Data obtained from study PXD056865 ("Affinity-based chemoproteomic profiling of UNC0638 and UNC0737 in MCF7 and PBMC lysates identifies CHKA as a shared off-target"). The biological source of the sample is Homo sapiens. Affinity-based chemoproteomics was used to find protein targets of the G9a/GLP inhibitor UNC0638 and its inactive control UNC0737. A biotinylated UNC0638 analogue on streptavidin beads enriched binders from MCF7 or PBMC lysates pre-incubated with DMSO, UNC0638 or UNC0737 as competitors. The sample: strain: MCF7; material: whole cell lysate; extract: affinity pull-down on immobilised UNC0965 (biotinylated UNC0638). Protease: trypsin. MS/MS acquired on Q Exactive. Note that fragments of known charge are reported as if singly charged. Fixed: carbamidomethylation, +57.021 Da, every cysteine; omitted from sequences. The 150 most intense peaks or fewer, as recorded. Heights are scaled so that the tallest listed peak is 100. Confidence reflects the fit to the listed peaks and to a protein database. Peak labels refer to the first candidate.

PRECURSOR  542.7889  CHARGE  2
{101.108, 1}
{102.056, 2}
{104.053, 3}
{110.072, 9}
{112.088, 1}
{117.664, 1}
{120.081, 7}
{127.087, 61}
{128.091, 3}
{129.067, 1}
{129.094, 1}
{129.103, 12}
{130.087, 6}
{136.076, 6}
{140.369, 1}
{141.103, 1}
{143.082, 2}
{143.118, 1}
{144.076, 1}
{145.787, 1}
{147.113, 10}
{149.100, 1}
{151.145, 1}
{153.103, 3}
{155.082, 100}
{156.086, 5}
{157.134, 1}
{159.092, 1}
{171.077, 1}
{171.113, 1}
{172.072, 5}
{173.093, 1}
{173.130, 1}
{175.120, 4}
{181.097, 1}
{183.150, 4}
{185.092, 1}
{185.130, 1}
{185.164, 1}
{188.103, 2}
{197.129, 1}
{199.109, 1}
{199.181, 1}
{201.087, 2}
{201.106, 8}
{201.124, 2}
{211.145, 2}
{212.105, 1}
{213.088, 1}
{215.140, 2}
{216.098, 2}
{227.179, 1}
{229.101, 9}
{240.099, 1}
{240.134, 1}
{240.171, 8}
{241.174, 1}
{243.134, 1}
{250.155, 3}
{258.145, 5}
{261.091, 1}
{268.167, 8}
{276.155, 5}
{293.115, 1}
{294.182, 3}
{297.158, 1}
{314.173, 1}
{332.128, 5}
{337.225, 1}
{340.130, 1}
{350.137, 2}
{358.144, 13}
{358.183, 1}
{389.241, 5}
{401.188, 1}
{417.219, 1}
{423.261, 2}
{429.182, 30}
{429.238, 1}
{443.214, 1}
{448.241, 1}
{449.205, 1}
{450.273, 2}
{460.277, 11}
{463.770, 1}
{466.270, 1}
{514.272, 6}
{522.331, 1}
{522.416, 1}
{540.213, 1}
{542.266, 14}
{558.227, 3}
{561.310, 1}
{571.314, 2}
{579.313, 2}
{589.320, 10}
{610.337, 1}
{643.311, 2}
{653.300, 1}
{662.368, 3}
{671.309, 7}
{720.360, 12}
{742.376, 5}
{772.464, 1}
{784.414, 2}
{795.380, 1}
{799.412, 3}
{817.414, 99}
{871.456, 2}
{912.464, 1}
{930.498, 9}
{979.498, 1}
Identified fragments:
* 147.113 = y1 +K
* 276.155 = y2 +E
* 389.241 = y3 +I
* 460.277 = y4 +A
* 589.320 = y5 +E
* 720.360 = y6 +M
* 817.414 = y7 +P
* 930.498 = y8 +L
* 155.082 = b2 +GP
* 268.167 = b3 +L
* 129.103 = y1-H2O
* 130.087 = y1-NH3
* 258.145 = y2-H2O
* 571.314 = y5-H2O
* 250.155 = b3-H2O
* 127.087 = a2
* 240.171 = a3
* 157.134 = AI-CO internal
* 173.093 = EA-CO internal
* 183.150 = PL-CO internal
* 185.130 = AI internal
* 201.087 = EA internal
* 201.106 = PM-CO internal
* 211.145 = PL internal
* 215.140 = IE-CO internal
* 229.101 = PM internal
* 243.134 = IE internal
* 261.091 = ME internal
* 314.173 = EAI internal
* 332.128 = MEA internal
* 358.144 = PME internal
* 429.182 = PMEA internal
* 443.214 = EAIE internal
* 542.266 = PMEAI internal
* 671.309 = PMEAIE internal
* 101.108 = imm(K)
* 102.056 = imm(E)
* 104.053 = imm(M)
* 128.091 = a2 iso1
* 129.094 = a2 iso2
* 156.086 = b2 iso1
* 241.174 = a3 iso1
Potential peptides:
1. GPLPMEAIEK: high
PTMs: none; Formula: C48H81N11O15S; Calculated monoisotopic mass: 1083.5634 Da; Precursor error: -0.2 ppm; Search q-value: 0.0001; Protein's organism: Homo sapiens; Precursor neutral mass: 1083.563 Da; Residues whose order the peaks leave open: G1-P2